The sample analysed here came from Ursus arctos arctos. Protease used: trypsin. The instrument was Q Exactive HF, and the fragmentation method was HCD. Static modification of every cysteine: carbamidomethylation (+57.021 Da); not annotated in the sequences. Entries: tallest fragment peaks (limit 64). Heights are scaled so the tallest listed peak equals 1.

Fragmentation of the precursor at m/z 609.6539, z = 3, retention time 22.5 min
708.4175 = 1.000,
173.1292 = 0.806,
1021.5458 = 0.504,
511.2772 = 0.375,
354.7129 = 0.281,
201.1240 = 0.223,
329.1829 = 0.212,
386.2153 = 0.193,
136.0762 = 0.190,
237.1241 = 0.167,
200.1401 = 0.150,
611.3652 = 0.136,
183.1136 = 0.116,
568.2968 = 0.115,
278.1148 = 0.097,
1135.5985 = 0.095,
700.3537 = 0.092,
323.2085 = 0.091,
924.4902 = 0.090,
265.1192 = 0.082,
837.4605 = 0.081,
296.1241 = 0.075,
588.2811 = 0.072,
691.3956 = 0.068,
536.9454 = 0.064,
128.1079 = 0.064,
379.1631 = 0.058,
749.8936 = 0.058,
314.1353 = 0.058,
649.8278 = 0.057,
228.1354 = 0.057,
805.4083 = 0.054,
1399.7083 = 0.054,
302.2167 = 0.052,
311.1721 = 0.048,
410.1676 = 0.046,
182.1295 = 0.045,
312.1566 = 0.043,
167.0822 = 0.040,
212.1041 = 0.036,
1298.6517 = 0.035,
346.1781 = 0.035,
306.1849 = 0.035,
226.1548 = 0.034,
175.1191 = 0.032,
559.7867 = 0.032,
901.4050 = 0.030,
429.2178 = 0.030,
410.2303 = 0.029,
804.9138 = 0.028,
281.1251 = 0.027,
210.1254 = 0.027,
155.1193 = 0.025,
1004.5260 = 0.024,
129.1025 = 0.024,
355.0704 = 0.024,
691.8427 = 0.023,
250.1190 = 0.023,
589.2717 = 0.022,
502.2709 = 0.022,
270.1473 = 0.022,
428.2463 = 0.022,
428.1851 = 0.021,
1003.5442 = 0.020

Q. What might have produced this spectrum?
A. SIQVTYNPSEPPKPNR [very high, 99%]

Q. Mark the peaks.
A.
Y immonium: 136.0762
a2+: 173.1292
y1+: 175.1191
b2-H2O+: 183.1136
internal-QV-CO: 200.1401
b2+: 201.1240
internal-NP: 212.1041
internal-PK: 226.1548
internal-QV: 228.1354
internal-TY-CO: 237.1241
internal-YN-CO: 250.1190
internal-TY: 265.1192
internal-YN: 278.1148
internal-PSE-H2O: 296.1241
y5++: 306.1849
b3-H2O+: 311.1721
b3-NH3+: 312.1566
internal-PSE: 314.1353
internal-PPK: 323.2085
b3+: 329.1829
y6++: 354.7129
internal-TYN: 379.1631
y3+: 386.2153
y7-H2O++: 410.2303
b4+: 428.2463
y9-H2O++: 502.2709
y9++: 511.2772
y10-NH3++: 559.7867
y10++: 568.2968
y5+: 611.3652
y11++: 649.8278
y6-NH3+: 691.3956
y12-NH3++: 691.8427
y12++: 700.3537
y6+: 708.4175
y13++: 749.8936
y14-H2O++: 804.9138
y14-NH3++: 805.4083
y7+: 837.4605
y8+: 924.4902
y9-H2O+: 1003.5442
y9-NH3+: 1004.5260
y9+: 1021.5458
y10+: 1135.5985
y11+: 1298.6517
y12+: 1399.7083

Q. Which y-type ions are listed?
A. y1, y3, y5, y6, y7, y8, y9, y10, y11, y12 and y13.

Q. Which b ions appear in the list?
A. b2, b3 and b4.

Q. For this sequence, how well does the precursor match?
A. The computed m/z is 609.6514; the error is therefore +4.2 ppm.

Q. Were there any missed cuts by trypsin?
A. There are none.